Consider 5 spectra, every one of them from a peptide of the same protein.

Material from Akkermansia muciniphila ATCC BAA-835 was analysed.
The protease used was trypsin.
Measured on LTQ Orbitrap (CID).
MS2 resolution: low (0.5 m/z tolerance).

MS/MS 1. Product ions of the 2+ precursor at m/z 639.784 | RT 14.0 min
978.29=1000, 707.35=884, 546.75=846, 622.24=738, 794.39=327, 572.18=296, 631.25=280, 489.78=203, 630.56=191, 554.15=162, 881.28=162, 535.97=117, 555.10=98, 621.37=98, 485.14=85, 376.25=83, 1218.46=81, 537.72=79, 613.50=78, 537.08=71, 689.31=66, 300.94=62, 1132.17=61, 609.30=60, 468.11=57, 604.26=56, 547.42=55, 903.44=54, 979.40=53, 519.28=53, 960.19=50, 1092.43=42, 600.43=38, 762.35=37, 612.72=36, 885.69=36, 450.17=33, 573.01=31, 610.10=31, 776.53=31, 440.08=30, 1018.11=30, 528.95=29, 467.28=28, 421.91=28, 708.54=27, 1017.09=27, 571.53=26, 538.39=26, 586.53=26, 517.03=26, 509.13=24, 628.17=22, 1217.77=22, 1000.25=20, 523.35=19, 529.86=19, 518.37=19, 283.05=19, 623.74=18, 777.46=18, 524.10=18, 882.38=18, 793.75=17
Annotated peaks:
- y3 +NDK, 376.25
- y6 +PSF, 707.35
- y7 +S, 794.39
- y8 +S, 881.28
- y9 +P, 978.29
- y9 2+, 489.78
- y10 +N, 1092.43
- y10 2+, 546.75
- y11 2+ +D, 604.26
- b3 +ADN, 300.94
- b5 +PS, 485.14
- b6 +S, 572.18
- b9 +PSF, 903.44
- y6-H2O, 689.31
- b3-H2O, 283.05
- b5-H2O, 467.28
- b5-NH3, 468.11
- b6-H2O, 554.15
- prec-H2O 2+, 630.56
- b6 13C, 573.01
- y6 13C, 708.54
- y8 13C, 882.38
- y9 13C, 979.40
Shortlist:
1) ADNPSSPSFNDK - 0.99

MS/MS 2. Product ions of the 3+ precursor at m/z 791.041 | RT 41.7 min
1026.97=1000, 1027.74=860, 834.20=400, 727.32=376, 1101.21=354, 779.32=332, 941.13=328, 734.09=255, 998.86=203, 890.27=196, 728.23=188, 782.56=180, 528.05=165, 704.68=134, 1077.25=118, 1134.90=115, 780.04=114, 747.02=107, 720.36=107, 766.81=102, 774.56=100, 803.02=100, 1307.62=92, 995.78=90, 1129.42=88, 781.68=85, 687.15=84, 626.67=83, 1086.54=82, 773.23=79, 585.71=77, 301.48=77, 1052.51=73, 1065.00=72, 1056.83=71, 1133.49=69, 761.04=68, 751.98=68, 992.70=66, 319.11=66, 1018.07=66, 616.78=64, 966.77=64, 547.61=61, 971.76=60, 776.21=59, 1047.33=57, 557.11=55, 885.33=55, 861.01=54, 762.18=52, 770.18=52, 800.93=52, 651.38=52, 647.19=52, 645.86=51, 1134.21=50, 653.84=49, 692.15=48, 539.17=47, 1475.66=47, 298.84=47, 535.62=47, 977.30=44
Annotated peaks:
- y9 2+, 616.78
- y11 2+ +YG, 727.32
- y13 2+ +DV, 834.20
- y14 2+ +L, 890.27
- y15 2+ +T, 941.13
- y16 2+ +D, 998.86
- y17 2+ +G, 1026.97
- y18 3+ +F, 734.09
- y19 2+ +G, 1129.42
- b3 +NGF, 319.11
- b17 2+, 995.78
- y6-H2O, 774.56
- y8-NH3, 1052.51
- y17-H2O 2+, 1018.07
Shortlist:
1) NGFGDTLDVYGYNYKPWAYK - 0.99

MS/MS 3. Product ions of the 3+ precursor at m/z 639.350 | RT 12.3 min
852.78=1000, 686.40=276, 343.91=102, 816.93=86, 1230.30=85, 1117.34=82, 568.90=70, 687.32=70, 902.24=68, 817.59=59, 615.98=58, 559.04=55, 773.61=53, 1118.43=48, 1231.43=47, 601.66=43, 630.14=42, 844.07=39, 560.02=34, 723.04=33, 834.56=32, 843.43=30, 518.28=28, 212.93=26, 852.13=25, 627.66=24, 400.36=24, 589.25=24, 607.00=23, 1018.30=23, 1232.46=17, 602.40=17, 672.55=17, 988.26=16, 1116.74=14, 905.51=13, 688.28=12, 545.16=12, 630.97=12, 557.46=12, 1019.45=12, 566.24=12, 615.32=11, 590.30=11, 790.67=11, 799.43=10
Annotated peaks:
- y5, 518.28
- y6 +A, 589.25
- y7 +P, 686.40
- y7 2+, 343.91
- y14 2+, 723.04
- y15 2+ +T, 773.61
- y16 2+ +S, 816.93
- y17 2+ +A, 852.78
- y18 3+ +V, 601.66
- b2 +IV, 212.93
- b10, 988.26
- b11 +E, 1117.34
- b11 2+, 559.04
- b12 +I, 1230.30
- b12 2+, 615.98
- y17-H2O 2+, 843.43
- y6 13C, 590.30
- y7 13C, 687.32
- b11 13C, 1118.43
- b12 13C, 1231.43
Shortlist:
1) IVASTTTKGEEIPAGEKGK - 0.99

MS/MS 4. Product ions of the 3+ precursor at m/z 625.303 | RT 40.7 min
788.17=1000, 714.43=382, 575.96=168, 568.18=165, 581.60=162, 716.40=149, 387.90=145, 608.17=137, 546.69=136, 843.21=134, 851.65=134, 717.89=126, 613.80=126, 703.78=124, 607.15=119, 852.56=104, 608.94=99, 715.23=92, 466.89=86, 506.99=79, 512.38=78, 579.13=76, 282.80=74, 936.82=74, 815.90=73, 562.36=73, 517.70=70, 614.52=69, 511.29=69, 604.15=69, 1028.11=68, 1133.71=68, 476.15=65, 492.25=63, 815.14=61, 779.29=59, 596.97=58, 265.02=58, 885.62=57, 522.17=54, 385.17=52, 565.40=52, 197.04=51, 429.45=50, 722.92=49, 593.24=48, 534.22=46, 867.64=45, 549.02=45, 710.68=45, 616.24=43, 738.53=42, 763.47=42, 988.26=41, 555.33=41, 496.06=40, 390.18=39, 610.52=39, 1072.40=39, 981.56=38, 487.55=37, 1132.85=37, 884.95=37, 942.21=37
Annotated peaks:
- y7 2+, 387.90
- y12 2+, 714.43
- y13 2+ +F, 788.17
- b14 2+, 815.90
- b5-NH3, 593.24
- y14-H2O 2+ or y14-NH3 2+, 843.21
Shortlist:
1) GNQFYLDFDGVMSRPK - 0.99

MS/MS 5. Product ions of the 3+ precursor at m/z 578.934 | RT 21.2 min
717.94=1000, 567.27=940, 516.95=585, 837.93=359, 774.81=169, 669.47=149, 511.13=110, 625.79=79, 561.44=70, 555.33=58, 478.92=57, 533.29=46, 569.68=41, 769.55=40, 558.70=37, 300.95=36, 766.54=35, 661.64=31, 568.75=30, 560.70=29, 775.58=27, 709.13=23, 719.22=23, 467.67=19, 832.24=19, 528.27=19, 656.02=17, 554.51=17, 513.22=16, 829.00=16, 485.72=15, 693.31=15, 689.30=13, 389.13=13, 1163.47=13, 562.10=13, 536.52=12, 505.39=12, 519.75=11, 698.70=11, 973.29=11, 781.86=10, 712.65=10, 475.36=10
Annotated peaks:
- y9, 1163.47
- y10 2+ +S, 625.79
- y11 2+ +S, 669.47
- y12 2+ +P, 717.94
- y12 3+, 478.92
- y13 2+ +N, 774.81
- y13 3+, 516.95
- y14 3+ +D, 555.33
- b3 +ADN, 300.95
- y13-H2O 3+ or y13-NH3 3+, 511.13
Shortlist:
1) ADNPSSPSFNDKNWR - 0.99

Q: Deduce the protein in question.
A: Glycoside hydrolase family 2 sugar binding (Amuc_0290, B2UMS6).

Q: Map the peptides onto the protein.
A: ADNPSSPSFNDK (198-209), ADNPSSPSFNDKNWR (198-212), GNQFYLDFDGVMSRPK (257-272), IVASTTTKGEEIPAGEKGK (386-404), NGFGDTLDVYGYNYKPWAYK (614-633).

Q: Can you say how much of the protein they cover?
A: 7%, that is 70 of 986 residues.